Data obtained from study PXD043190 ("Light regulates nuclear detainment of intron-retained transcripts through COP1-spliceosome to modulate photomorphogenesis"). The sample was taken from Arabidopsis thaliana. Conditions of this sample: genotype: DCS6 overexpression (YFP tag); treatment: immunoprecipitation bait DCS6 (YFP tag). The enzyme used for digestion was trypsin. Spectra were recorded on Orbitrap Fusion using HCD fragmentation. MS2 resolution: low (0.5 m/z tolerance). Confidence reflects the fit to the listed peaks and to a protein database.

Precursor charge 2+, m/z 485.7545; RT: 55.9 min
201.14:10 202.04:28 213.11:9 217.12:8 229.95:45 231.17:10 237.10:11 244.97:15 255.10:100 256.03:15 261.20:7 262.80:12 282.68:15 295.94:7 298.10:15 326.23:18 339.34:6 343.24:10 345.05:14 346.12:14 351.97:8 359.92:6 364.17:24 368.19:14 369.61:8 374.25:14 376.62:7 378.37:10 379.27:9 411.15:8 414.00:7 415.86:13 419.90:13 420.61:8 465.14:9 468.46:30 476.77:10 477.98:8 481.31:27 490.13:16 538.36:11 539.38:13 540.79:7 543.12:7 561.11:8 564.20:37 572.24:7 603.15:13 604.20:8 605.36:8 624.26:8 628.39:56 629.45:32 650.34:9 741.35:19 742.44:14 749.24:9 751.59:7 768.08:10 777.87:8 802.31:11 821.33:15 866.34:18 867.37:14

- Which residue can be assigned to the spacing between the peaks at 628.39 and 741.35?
  The difference is 112.96, which corresponds to leucine or isoleucine (L/I), residue mass 113.08.

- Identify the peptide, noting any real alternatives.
  NDIM[Oxidation]LIHV 99%

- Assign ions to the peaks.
  y2 at 255.10, y3 at 368.19, y4 at 481.31, y5 at 628.39, y6 at 741.35, b2 at 229.95, b3 at 343.24, b4 at 490.13, b5 at 603.15, y2-H2O at 237.10, a2 at 202.04, precursor-H2O++ at 476.77

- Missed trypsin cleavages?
  The peptide contains none.

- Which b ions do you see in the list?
  b2, b3, b4 and b5.